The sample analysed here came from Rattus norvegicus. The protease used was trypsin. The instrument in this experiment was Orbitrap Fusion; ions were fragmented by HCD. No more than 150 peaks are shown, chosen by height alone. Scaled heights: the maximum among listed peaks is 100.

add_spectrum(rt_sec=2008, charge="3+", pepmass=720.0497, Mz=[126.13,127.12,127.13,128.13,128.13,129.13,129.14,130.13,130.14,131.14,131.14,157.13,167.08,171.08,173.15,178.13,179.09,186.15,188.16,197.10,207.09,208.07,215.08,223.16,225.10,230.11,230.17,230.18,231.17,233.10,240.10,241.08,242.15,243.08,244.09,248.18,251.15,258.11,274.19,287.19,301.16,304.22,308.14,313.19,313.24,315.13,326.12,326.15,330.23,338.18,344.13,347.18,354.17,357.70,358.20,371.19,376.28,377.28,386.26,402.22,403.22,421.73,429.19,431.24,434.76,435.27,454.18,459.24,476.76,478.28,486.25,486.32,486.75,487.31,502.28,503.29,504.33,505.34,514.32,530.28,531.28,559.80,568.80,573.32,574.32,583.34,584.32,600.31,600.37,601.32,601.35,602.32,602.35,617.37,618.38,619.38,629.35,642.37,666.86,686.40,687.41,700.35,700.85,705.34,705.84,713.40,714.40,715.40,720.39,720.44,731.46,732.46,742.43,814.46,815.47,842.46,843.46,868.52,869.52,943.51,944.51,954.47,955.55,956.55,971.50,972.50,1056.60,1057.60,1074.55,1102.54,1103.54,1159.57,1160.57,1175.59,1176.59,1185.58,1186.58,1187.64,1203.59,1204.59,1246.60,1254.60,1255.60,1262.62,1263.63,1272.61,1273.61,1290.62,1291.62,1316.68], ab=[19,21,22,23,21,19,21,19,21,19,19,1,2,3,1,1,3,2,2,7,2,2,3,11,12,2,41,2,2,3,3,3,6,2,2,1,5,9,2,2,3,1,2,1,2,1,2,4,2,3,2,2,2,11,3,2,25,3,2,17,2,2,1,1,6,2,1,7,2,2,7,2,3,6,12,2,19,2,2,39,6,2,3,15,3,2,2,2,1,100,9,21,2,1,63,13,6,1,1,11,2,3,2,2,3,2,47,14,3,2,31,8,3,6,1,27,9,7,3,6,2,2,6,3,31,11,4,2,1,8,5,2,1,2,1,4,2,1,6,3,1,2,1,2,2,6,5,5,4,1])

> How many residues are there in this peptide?
Peptide length = 16 residues.

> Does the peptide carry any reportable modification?
Yes, the peptide has a TMT 6/10/11-plex tag on the N-terminus and a TMT 6/10/11-plex tag on K16.

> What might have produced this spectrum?
(tmt)-GDGAALQEMTSHINQK(tmt) - 99%

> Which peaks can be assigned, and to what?
601.32 b5; 618.38 y3; 714.40 b6; 230.17 cleaved tag; 530.28 b4; 731.46 y4; 971.50 b8; 842.46 b7; 376.28 y1; 128.13 reporter; 127.13 reporter; 127.12 reporter; 128.13 reporter; 129.14 reporter; 602.32 b5 isotope; 130.14 reporter; 129.13 reporter; 131.14 reporter; 126.13 reporter; 131.14 reporter; 130.13 reporter; 504.33 y2; 402.22 b2; 573.32 a5; 715.40 b6 isotope; 619.38 y3 isotope; 225.10 internal SH; 502.28 a4; 223.16 internal HI-28; 972.50 b8 isotope; 686.40 a6; 843.46 b7 isotope; 601.35 y3-17; 258.11 internal QE; 1102.54 b9; 732.46 y4 isotope; 868.52 y5; 459.24 b3; 197.10 internal SH-28; 955.55 y6; 434.76 y5(2+); 242.15 internal LQ; 943.51 a8; 1272.61 b11-18; 531.28 b4 isotope; 487.31 y2-17; 1203.59 b10; 814.46 a7; 1273.61 b11-18 isotope; 251.15 internal HI; 1103.54 b9 isotope; 1290.62 b11; 326.15 internal TSH; 1056.60 y7; 1291.62 b11 isotope; 1185.58 b10-18; 338.18 internal SHI; 1204.59 b10 isotope; 377.28 y1 isotope; 240.10 internal QE-18; 956.55 y6 isotope; 574.32 a5 isotope; 869.52 y5 isotope; 233.10 internal MT; 705.84 b12-18(2+) isotope; 215.08 internal MT-18; 371.19 internal LQE; 486.32 y2-18; 403.22 b2 isotope; 1262.62 a11; 1186.58 b10-18 isotope; 231.17 cleaved tag isotope; 287.19 b1; 308.14 internal TSH-18; 705.34 b12-18(2+); 503.29 a4 isotope; 505.34 y2 isotope; 207.09 internal SH-18; 944.51 a8 isotope; 1057.60 y7 isotope; 1175.59 a10; 435.27 y5(2+) isotope; 1263.63 a11 isotope; 954.47 b8-17; 478.28 y6(2+); 687.41 a6 isotope; 230.11 internal QE-28; 244.09 internal DGA; 602.35 y3-17 isotope; 313.19 internal ALQ; 1316.68 y9; 1074.55 a9; 315.13 internal DGAA; 1176.59 a10 isotope; 1187.64 y8; 815.47 a7 isotope; 431.24 a3; 600.37 y3-18

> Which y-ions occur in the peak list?
y1, y2, y3, y4, y5, y6, y7, y8 and y9.

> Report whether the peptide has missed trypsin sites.
No missed cleavages.